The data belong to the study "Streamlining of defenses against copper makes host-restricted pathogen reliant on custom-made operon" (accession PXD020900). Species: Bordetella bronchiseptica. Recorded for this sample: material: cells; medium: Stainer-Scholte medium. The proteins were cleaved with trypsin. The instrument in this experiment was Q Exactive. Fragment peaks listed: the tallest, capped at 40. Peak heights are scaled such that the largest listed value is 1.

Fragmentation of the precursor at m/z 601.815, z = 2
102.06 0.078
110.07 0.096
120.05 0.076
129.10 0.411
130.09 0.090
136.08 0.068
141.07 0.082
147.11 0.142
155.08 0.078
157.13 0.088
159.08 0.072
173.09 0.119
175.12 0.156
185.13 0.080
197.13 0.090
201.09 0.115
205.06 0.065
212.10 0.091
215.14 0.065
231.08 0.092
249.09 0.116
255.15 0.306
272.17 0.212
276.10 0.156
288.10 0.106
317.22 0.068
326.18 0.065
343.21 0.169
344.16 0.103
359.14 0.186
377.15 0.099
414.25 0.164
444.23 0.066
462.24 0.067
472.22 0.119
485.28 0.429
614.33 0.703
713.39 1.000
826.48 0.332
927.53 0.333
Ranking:
  AGM(ox)TLVEAAAPR, probability 0.99
PTMs: oxidation on M3
Theoretical neutral mass: 1201.6125 Da
Explained intensity: 76%
Protein's organism: Bordetella bronchiseptica
Measured neutral mass: 1201.615 Da
Order not fixed by the main ion series: A1-M3
Fragment assignments:
102.06,Imm-E
173.09,int. EA-CO
175.12,y1
197.13,int. TL-H2O
201.09,int. EA
205.06,int. GM(ox)
212.10,b3-CH4SO
215.14,int. TL
231.08,int. M(ox)T-H2O
249.09,int. M(ox)T
255.15,y2-NH3
272.17,y2
276.10,b3
326.18,y3-NH3
343.21,y3
359.14,b4-H2O
377.15,b4
414.25,y4
472.22,b5-H2O
485.28,y5
614.33,y6
713.39,y7
826.48,y8
927.53,y9